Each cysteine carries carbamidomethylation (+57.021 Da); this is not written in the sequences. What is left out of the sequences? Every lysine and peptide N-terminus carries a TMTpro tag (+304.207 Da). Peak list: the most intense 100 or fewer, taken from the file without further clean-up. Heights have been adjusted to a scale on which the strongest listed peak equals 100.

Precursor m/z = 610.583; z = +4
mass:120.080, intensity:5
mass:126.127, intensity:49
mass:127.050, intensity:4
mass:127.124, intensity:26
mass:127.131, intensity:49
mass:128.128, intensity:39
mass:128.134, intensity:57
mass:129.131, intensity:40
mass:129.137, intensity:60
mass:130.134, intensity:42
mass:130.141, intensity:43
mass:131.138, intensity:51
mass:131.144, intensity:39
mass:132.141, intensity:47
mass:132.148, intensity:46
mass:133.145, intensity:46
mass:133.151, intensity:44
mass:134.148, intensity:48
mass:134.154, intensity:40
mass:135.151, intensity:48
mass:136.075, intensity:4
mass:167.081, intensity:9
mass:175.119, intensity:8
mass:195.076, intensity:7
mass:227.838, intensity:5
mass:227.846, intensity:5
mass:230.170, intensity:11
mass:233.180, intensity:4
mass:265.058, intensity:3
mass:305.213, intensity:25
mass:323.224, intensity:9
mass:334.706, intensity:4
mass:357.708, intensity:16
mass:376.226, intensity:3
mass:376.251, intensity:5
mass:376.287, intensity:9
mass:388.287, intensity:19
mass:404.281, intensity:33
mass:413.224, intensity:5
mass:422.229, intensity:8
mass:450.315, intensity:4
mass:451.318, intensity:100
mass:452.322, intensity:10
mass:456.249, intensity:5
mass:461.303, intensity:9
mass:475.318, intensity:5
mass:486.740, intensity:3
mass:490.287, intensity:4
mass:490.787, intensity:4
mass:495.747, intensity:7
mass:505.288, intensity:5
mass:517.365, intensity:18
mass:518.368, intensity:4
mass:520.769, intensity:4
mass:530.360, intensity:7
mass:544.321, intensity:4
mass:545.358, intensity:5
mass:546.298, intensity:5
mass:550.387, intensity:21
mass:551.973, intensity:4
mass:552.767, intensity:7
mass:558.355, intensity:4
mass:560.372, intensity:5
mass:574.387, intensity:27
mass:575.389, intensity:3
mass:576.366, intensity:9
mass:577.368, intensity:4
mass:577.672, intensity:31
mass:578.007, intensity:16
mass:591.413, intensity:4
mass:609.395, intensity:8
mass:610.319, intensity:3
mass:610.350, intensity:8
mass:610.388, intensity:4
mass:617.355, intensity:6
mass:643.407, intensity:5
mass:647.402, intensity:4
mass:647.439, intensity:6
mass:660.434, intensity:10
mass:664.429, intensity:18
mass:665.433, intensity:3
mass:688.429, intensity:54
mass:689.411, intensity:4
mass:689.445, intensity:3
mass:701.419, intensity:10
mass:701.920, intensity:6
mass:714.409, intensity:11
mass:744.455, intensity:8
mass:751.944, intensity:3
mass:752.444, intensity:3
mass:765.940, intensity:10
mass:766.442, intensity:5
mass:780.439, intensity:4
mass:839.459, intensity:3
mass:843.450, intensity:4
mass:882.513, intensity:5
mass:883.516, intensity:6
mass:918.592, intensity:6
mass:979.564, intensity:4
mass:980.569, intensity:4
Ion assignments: 451.318: y1 +K | 550.387: y2 +V | 664.429: y3 +N | 404.281: b1 +V | 517.365: b2 +L | 574.387: b3 +G | 688.429: b4 +N | 647.402: y3-NH3 | 701.419: b8-H3PO4 2+ | 765.940: b9-H3PO4 2+ | 839.459: b10-H3PO4 2+ | 376.287: a1 | 660.434: a4 | 530.360: internal PK | 305.213: whole tag | 126.127: reporter | 127.124: reporter | 127.131: reporter | 128.128: reporter | 128.134: reporter | 129.131: reporter | 129.137: reporter | 130.134: reporter | 130.141: reporter | 131.138: reporter | 131.144: reporter | 132.141: reporter | 132.148: reporter | 133.145: reporter | 133.151: reporter | 134.148: reporter | 134.154: reporter | 135.151: reporter | 452.322: y1 13C | 518.368: b2 13C | 575.389: b3 13C | 665.433: y3 13C | 701.920: b8-H3PO4 2+ 13C | 766.442: b9-H3PO4 2+ 13C
Plausible peptides:
1. VLGNPKS(ph)DEM(ox)NVK (99%)
Molecular formula: C84[13C]21H179N20[15N]6O34PS; Calculated monoisotopic mass: 2438.3062 Da; Matched intensity: 75%; Cleavages seen: 7 of 12; Species: Homo sapiens; Measured neutral mass: 2438.303 Da

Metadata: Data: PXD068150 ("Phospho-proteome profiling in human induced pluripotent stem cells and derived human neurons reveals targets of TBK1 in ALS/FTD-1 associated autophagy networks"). The sample under study is from Homo sapiens. The sample: method: TMTpro 18-plex, Orbitrap HCD MS2. Cleaved with trypsin. Fragmentation was carried out by HCD.